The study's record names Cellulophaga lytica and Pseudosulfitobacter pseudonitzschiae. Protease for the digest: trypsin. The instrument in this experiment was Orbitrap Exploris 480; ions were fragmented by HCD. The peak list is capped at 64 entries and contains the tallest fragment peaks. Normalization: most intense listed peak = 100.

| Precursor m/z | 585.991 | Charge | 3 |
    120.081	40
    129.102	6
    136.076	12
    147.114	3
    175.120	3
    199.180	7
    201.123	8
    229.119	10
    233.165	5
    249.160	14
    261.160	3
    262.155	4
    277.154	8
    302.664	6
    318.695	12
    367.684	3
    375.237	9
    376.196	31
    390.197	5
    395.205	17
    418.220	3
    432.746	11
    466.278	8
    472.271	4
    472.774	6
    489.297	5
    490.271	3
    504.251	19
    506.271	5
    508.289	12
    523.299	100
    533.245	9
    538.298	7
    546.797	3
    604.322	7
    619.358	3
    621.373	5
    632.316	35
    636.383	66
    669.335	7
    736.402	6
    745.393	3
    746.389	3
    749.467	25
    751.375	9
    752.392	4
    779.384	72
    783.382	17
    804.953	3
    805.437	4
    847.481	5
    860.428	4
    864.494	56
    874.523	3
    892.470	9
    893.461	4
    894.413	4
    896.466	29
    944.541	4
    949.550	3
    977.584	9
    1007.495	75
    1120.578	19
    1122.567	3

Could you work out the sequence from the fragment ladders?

The uncharged mass of the precursor at m/z 585.991 (3+) is 1754.951 Da.

The y series goes from the C-terminus, and its starting value is water plus a proton (19.018):
y1 147.114: +128.096 = K
y3 466.278: +319.164 = possibly R + Y (order not shown)
y4 523.299: +57.021 = G
y5 636.383: +113.084 = L/I
y6 749.467: +113.084 = L/I
y7 864.494: +115.027 = D
y8 977.584: +113.090 = L/I
Remainder from the last y ion to MH+: 778.37 = an unresolved gap

Here is the b series, read from the N-terminus and starting from a proton (1.007):
b 418.220: +417.213 = an unresolved gap
b 533.245: +115.025 = D
b 632.316: +99.071 = V
b 779.384: +147.068 = F
b 892.470: +113.086 = L/I
b 1007.495: +115.025 = D
b 1120.578: +113.083 = L/I

Reading, N- to C-terminus: <417.213>DVFLDLLG<319.164>K (unresolved stretches are given as masses). Any L could be I.

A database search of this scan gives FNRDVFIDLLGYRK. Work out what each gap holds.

FNR accounts for the 417.213 gap (calc. 417.212).
YR accounts for the 319.164 gap (calc. 319.164).
Total: 1754.947 Da calculated, 1754.951 Da from the precursor.

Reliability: 99%
Matched peaks: 147.11: y1; 466.28: y3; 523.30: y4; 262.16: y4^2; 636.38: y5; 318.70: y5^2; 749.47: y6; 375.24: y6^2; 864.49: y7; 432.75: y7^2; 977.58: y8; 489.30: y8^2; 804.95: y13^2; 418.22: b3; 533.25: b4; 632.32: b5; 779.38: b6; 390.20: b6^2; 892.47: b7; 1007.50: b8; 504.25: b8^2; 1120.58: b9; 129.10: y1-H2O; 506.27: y4-NH3; 619.36: y5-NH3; 604.32: a5; 201.12: ID-CO internal; 229.12: ID internal; 233.17: FI-CO internal; 261.16: FI internal; 120.08: Imm-F; 136.08: Imm-Y